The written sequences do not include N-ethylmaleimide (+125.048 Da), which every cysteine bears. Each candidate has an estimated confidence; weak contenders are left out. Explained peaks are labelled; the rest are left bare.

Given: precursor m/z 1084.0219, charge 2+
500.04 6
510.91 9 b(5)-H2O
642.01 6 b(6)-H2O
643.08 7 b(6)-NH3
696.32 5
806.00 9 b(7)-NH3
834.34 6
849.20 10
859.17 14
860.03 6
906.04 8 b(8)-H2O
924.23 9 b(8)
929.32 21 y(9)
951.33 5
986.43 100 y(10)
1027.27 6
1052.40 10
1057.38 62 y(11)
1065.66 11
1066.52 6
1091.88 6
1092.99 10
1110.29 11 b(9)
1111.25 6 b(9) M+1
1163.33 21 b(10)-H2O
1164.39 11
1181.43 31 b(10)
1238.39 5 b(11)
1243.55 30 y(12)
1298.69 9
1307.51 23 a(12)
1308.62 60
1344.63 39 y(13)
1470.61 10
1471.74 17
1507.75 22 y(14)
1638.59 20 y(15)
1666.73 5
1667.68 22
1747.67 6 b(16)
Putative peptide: EADNVMYTWAGPEIAVATTK (0.90)
Modifications: none | Elemental formula: C96H147N23O32S | Stretches of unproven order: E1-V5, P12-V16, A17-K20

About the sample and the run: Enzymatic digestion was performed using trypsin. The instrument was Orbitrap Fusion Lumos, and the fragmentation method was CID. Low-resolution MS/MS; allow 0.5 m/z on fragment masses.